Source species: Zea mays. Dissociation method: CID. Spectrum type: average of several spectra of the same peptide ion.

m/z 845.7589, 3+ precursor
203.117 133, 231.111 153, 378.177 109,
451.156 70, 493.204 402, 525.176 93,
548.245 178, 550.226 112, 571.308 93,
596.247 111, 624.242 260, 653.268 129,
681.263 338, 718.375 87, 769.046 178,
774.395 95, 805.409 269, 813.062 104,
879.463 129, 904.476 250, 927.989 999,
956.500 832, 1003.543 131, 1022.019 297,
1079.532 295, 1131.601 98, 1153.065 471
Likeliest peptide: VMFDMGPPISSELQVVSFHTVSK, firm
Modifications: none; Elemental formula: C114H179N27O34S2; Bond coverage: 13 of 22; Order not fixed by the main ion series: V1-M2, P8-I9, S10-L13, H19-K23
Fragment ions: y17²⁺ 927.989, y18²⁺ 956.500, y21²⁺ 1153.065, b4 493.204, b6 681.263, y19²⁺ 1022.019, y20²⁺ 1079.532, y7 805.409, b5 624.242, y8 904.476, y21³⁺ 769.046, b2 231.111, a2 203.117, y9 1003.543, a6 653.268, y16²⁺ 879.463, a5 596.247, b3 378.177, y10 1131.601, y14²⁺ 774.395, internal MFDM 525.176, y5 571.308, y6 718.375, internal FDMG 451.156